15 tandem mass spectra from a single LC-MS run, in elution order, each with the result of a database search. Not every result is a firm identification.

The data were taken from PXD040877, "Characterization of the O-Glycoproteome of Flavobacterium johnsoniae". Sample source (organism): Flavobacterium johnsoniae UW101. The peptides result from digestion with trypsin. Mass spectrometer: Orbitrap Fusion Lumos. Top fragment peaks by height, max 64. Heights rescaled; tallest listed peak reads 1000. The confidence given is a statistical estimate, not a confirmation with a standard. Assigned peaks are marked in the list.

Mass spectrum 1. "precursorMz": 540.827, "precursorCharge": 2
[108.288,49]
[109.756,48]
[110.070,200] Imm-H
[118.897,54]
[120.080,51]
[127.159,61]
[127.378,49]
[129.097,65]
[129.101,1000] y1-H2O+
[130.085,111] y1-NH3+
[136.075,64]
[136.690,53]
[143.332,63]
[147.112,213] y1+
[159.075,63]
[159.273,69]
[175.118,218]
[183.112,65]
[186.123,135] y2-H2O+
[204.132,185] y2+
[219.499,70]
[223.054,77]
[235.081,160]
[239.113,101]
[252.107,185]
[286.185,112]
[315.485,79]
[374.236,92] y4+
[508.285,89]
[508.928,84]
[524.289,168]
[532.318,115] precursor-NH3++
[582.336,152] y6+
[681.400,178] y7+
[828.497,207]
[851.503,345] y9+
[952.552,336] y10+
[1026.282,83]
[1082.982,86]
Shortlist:
* KTGIVHAGIGK (99%)

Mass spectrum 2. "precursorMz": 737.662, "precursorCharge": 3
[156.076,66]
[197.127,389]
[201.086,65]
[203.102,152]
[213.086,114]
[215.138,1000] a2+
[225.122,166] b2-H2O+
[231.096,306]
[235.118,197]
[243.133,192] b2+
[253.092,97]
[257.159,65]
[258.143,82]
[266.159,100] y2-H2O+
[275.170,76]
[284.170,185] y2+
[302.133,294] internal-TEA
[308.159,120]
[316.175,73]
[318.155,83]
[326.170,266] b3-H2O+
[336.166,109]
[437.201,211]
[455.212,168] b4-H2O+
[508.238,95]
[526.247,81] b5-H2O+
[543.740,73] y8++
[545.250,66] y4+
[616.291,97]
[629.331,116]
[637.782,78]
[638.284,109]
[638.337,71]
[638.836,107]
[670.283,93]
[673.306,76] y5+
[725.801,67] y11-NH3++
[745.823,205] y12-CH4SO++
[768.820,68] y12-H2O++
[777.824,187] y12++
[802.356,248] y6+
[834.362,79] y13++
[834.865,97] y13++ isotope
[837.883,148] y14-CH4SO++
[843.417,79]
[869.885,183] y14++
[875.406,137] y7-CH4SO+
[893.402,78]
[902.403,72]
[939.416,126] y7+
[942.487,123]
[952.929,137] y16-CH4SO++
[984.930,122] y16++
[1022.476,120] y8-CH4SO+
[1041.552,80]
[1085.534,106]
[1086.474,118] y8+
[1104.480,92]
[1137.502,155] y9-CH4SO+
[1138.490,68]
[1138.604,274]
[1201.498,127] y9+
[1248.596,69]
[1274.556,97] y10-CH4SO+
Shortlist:
* ELTEALSQ(deam)HDFHEQNM(ox)HK (90%)

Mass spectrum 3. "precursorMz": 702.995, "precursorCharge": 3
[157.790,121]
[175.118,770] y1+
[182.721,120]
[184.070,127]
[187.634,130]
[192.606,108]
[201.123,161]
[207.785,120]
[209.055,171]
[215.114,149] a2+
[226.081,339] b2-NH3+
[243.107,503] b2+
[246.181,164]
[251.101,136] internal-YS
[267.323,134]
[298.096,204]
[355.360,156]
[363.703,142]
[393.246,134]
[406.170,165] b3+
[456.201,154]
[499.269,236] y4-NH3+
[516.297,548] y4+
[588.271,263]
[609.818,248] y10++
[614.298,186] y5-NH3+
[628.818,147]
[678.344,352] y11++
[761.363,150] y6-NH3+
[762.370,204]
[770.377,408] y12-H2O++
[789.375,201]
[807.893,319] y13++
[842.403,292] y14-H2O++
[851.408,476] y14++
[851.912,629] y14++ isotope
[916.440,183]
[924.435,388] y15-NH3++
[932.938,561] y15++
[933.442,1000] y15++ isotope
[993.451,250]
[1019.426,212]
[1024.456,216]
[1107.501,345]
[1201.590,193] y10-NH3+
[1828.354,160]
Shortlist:
* NQYSGW(ox)HAQQLFDQGRR (40%)

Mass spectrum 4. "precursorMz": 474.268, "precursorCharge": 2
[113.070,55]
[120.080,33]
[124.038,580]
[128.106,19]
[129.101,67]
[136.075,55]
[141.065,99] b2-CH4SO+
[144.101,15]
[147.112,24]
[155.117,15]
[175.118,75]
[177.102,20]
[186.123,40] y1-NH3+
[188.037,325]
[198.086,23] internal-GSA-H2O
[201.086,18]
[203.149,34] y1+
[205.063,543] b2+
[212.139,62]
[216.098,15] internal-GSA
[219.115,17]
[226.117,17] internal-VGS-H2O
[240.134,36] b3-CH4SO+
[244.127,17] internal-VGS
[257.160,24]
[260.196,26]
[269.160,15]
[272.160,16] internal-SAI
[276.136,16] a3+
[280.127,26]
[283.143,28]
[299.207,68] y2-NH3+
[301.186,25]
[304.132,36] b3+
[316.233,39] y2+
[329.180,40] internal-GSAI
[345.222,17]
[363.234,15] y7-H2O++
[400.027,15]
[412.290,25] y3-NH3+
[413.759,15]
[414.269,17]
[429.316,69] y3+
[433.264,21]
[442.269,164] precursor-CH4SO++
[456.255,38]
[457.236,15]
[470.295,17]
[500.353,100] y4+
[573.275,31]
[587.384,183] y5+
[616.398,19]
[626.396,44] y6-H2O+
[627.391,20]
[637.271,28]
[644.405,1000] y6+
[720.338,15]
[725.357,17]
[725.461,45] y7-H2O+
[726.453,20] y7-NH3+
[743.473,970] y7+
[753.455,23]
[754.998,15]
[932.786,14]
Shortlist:
* GM(ox)VGSAILR(me2) (90%)

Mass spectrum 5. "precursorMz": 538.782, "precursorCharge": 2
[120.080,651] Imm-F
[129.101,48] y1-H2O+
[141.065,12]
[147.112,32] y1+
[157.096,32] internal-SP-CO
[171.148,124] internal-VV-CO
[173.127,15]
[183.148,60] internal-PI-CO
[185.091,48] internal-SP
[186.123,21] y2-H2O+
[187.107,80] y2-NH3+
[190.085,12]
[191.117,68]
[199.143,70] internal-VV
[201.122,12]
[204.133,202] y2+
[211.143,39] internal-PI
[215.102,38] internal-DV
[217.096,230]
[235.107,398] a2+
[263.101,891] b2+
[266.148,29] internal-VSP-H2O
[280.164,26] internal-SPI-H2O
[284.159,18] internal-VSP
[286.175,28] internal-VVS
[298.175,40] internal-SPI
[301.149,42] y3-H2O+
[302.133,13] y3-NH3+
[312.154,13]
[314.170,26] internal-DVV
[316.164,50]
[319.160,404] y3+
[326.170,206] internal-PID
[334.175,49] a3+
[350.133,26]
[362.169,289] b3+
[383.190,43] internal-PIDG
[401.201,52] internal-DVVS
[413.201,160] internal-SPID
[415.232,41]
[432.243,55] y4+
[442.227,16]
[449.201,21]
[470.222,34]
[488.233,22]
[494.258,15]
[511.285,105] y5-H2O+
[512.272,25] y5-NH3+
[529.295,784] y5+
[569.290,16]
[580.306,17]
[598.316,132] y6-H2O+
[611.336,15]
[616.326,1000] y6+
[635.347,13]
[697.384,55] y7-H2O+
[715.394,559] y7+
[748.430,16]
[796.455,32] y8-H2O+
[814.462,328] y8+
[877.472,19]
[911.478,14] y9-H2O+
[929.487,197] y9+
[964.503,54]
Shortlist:
* FDVVSPIDGK (99%)

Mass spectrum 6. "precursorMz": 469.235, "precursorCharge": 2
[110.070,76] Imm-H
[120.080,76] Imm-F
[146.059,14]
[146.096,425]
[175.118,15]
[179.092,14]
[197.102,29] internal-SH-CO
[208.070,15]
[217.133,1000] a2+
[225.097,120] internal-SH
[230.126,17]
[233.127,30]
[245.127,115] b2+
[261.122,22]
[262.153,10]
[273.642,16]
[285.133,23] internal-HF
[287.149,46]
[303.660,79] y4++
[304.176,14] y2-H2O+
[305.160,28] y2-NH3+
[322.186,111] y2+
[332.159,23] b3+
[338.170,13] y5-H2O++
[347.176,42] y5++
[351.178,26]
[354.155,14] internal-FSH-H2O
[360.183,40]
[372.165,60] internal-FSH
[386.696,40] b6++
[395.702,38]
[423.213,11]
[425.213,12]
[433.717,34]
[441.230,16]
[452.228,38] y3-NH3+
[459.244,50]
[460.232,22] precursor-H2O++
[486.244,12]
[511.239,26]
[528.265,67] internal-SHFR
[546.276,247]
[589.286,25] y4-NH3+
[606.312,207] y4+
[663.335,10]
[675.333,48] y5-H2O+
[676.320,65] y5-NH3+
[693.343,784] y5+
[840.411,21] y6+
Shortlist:
* (+26)-AFSHFRF (80%)

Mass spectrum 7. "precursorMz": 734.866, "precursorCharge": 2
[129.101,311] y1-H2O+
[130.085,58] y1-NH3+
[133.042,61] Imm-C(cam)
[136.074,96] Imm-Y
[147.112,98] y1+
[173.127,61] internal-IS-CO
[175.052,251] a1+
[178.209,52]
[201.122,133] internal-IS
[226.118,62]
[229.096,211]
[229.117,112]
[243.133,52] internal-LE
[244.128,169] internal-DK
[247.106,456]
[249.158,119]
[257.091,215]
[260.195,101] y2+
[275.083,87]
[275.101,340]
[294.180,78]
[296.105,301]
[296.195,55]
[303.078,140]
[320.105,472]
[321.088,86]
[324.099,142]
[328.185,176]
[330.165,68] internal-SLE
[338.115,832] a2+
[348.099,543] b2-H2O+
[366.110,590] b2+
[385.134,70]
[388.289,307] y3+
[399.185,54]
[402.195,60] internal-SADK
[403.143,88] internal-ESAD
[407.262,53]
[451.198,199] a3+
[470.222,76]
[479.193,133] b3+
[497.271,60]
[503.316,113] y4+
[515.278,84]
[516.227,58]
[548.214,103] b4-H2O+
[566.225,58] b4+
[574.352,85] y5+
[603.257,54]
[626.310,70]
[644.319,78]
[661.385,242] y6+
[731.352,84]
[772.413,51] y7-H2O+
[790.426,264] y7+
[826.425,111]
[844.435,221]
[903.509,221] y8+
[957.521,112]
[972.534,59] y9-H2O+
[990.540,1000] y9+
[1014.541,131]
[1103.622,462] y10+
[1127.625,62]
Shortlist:
* (ac)-C(cam)YISLESADKLK (85%)

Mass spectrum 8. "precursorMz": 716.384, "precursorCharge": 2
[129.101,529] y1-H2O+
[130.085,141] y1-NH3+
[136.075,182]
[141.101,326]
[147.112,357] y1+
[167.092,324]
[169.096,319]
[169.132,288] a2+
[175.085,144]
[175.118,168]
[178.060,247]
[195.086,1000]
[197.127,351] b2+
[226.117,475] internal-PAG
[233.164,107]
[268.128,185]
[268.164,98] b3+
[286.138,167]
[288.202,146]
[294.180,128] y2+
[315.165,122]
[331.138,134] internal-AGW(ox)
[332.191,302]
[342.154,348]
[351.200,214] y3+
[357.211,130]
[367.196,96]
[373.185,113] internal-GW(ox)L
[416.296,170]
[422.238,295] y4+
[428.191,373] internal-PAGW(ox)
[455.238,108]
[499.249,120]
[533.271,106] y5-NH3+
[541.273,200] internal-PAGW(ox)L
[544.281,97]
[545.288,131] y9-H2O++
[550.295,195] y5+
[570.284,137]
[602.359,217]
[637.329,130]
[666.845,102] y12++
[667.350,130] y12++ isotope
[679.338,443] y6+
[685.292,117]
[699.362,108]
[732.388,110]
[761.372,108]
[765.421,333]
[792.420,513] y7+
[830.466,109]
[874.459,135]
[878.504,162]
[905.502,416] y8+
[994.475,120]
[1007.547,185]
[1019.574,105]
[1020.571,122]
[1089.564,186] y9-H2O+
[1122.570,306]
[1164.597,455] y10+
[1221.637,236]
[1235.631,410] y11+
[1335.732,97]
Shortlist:
* VPAGW(ox)LIEQAGFK (75%)

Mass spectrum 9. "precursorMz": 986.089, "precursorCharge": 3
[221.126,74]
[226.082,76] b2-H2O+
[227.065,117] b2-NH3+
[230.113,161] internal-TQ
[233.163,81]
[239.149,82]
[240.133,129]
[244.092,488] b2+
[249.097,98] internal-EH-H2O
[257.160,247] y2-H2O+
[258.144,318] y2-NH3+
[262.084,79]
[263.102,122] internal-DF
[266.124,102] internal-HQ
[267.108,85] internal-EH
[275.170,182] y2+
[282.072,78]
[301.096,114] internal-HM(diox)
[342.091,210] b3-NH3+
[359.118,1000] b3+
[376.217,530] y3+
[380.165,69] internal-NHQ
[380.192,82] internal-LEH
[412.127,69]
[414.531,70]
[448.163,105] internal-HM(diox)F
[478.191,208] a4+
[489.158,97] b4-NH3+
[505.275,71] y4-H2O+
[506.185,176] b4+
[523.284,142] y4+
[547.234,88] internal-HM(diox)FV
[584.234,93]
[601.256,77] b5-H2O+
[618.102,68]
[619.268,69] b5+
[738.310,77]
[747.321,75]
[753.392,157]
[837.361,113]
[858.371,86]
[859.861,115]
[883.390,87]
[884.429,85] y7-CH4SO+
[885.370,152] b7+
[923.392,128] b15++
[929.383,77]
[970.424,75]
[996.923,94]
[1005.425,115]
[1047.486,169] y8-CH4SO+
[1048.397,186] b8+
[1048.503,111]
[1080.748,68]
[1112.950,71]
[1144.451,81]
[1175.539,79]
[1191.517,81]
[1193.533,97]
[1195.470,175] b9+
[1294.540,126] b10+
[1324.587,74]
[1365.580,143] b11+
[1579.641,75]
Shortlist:
* DQDFLEHM(diox)FVATNHQYM(ox)MFFTQK (55%)
* DQDFLEHM(diox)FVATNHQYMM(ox)FFTQK (35%)
Too few site-determining ions to place the modification firmly.

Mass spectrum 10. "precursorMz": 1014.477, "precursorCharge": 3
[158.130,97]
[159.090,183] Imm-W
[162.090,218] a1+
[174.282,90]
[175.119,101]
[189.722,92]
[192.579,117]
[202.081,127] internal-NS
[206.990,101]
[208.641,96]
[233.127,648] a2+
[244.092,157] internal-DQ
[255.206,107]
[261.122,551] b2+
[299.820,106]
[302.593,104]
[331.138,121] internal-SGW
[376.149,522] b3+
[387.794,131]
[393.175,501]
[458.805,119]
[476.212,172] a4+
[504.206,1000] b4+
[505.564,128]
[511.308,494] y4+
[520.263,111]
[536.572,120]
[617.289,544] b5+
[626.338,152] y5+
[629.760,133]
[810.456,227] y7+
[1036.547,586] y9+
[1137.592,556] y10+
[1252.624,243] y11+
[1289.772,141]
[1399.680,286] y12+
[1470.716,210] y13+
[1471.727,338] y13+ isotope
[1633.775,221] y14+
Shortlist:
* (+26)-YADQLINSGWAYYAFDTPEALDAHRK (90%)

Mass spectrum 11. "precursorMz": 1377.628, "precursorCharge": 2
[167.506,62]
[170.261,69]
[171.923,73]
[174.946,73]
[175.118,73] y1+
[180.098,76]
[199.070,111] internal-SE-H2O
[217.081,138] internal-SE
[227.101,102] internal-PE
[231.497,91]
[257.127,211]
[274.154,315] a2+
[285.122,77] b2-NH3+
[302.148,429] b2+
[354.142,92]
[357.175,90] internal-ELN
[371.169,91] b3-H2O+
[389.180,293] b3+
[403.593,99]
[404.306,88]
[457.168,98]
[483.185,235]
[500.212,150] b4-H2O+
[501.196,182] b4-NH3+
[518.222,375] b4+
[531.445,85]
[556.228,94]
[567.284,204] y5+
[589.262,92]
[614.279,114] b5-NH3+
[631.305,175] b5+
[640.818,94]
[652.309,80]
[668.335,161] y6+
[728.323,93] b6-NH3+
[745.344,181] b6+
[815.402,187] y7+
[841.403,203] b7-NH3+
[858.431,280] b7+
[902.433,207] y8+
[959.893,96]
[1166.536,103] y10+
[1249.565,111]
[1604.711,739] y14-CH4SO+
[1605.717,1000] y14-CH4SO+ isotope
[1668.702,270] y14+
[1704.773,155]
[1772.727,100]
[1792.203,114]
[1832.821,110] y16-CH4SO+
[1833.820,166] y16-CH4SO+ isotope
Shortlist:
* (+26)-QFSELNIEVPEEM(ox)YTSFTGFSTR (90%)

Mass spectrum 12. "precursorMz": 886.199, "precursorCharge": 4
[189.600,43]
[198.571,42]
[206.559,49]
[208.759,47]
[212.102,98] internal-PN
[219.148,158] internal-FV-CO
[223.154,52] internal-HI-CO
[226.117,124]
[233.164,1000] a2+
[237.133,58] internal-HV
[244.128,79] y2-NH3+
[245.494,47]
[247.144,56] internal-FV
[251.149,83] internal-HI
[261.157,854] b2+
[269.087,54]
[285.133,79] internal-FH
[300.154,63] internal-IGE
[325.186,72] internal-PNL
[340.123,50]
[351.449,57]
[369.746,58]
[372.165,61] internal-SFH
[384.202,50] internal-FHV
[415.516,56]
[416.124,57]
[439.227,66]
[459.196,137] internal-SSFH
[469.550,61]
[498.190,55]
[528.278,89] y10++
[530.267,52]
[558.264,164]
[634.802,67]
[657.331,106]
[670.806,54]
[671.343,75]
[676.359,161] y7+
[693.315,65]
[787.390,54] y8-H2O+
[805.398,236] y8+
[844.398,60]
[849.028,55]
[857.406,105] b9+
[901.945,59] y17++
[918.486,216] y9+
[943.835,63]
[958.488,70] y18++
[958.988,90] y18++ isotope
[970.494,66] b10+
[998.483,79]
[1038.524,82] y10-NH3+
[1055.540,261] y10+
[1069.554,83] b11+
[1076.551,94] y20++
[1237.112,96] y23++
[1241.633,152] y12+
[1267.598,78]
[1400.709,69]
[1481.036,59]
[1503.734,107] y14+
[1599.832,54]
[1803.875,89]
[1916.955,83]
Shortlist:
* LFVGN(deam)GGPNLVSSFHVIGEIFDSVHIEGGSTINK (60%)
* LFVGNGGPN(deam)LVSSFHVIGEIFDSVHIEGGSTINK (25%)
Too few site-determining ions to place the modification firmly.

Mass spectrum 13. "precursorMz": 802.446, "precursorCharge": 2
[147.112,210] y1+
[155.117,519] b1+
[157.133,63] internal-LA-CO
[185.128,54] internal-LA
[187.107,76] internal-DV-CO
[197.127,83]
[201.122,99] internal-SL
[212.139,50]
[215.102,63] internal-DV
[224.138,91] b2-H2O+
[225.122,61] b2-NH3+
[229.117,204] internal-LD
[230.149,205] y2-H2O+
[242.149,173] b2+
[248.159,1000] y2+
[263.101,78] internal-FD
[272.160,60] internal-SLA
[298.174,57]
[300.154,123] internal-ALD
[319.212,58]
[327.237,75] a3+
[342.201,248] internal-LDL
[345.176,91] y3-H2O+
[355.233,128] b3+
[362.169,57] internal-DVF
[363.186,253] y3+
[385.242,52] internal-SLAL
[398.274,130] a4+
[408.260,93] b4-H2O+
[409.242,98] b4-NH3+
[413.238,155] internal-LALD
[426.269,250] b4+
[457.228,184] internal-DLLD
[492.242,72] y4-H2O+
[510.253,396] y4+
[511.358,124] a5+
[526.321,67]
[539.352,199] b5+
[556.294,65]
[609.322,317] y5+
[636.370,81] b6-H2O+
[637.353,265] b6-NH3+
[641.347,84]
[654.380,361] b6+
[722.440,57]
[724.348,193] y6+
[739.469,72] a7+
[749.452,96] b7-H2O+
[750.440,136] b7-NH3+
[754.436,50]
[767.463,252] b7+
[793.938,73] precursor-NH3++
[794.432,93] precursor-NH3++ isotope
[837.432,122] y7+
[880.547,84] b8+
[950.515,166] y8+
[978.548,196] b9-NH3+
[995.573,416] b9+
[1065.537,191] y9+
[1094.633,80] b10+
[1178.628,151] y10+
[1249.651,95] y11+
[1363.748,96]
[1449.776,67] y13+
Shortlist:
* (+26)-KSLALDLLDVFDTK (90%)

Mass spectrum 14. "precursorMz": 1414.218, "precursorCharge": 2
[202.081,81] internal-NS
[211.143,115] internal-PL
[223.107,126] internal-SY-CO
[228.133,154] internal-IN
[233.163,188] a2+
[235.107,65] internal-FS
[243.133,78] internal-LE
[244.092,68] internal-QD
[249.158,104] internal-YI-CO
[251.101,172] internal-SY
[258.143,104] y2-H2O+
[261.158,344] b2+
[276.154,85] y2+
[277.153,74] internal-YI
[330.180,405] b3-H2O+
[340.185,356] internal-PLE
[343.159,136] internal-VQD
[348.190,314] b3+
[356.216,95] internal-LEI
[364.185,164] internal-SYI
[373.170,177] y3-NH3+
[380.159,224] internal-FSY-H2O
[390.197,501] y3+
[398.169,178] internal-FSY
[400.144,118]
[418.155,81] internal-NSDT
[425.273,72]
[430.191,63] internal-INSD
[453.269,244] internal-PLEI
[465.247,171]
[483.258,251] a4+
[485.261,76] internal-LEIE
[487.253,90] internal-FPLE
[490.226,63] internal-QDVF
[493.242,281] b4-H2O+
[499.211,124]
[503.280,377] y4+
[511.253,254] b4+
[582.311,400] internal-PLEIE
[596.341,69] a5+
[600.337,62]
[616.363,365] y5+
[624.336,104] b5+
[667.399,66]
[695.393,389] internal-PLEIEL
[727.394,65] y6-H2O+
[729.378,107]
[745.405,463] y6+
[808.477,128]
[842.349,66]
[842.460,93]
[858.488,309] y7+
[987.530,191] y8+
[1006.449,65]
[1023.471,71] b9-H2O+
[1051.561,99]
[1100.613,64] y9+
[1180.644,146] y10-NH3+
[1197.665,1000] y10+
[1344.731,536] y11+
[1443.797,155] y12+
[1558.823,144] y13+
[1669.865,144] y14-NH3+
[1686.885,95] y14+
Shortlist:
* IFSYINSDTVQDVFPLEIELLNEK via the M+1 peak (99%)

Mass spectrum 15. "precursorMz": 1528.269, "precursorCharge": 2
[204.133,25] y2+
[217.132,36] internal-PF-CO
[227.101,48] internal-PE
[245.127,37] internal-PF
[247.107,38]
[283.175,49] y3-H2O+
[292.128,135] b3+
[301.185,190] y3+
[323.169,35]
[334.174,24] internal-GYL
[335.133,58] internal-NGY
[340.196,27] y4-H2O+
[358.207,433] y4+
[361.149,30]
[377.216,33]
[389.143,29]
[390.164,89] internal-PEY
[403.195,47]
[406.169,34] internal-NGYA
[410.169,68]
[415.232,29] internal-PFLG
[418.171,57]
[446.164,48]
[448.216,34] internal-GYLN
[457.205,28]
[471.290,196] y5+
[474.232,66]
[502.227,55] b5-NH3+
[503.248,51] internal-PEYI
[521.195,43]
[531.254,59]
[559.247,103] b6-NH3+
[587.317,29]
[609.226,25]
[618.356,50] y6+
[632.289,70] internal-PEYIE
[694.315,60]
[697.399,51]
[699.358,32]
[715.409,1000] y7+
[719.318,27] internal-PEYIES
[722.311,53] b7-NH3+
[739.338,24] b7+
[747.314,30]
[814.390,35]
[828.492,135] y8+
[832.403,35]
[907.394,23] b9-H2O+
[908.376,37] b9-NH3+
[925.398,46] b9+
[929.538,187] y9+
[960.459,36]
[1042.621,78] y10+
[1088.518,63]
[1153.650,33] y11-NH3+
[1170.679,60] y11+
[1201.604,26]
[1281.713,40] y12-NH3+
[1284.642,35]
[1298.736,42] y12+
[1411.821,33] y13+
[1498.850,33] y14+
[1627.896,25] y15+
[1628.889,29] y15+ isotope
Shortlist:
* AGYLNGYADPEYIESLQQITLPFLGPGK via the M+1 peak (98%)